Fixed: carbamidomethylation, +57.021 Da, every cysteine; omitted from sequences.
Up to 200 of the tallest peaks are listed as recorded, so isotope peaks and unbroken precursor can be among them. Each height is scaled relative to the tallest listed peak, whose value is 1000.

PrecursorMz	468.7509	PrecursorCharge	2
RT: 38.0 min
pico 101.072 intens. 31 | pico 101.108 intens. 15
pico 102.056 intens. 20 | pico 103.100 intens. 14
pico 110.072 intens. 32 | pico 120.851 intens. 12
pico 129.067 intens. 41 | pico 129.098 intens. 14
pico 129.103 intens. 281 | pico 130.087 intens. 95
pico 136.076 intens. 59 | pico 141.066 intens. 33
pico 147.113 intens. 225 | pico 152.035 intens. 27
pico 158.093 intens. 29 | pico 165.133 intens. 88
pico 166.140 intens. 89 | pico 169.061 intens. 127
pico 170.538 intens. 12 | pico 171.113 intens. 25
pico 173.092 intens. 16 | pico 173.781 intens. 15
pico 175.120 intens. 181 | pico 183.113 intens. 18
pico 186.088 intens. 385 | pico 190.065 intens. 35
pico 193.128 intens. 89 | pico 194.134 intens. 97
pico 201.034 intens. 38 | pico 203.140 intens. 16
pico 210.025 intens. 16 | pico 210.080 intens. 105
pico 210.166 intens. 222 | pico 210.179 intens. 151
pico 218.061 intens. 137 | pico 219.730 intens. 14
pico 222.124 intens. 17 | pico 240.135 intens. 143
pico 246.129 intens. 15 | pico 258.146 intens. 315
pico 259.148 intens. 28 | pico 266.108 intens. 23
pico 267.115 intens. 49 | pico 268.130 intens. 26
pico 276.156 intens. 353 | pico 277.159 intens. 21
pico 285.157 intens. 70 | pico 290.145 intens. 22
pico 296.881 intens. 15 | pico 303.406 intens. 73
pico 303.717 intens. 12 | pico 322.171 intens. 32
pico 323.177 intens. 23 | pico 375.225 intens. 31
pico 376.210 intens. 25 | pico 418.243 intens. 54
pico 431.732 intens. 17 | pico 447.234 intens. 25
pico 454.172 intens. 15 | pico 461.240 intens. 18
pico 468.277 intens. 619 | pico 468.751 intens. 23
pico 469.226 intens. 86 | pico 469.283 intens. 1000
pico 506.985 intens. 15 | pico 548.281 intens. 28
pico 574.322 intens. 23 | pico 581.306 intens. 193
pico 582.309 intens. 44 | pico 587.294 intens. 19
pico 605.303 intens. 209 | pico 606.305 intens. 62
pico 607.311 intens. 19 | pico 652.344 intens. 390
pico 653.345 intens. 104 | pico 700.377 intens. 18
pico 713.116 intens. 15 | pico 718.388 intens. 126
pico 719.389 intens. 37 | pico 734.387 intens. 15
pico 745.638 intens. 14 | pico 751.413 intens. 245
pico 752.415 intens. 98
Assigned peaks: 175.12 (y1 +R), 290.15 (y2 +D), 418.24 (y3 +K), 581.31 (y4 +Y), 652.34 (y5 +A), 751.41 (y6 +V), 376.21 (y6++), 186.09 (b2 +GQ), 285.16 (b3 +V), 734.39 (y6-NH3), 169.06 (b2-NH3), 268.13 (b3-NH3), 158.09 (a2), 468.75 (precursor++), 101.07 (immonium Q), 101.11 (immonium K), 136.08 (immonium Y), 582.31 (y4 iso1), 653.35 (y5 iso1), 752.42 (y6 iso1)
Best candidate: GQVAYKDR (high)
Mods: none
Calculated mass: 935.4825 Da
Error: +5.1 ppm
Backbone bonds with an ion: 6 of 7
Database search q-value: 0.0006
Termini: one end was not made by the enzyme

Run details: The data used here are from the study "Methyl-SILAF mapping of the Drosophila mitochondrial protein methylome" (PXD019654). Sample from Drosophila melanogaster. Protease used: trypsin. Fragmentation: HCD.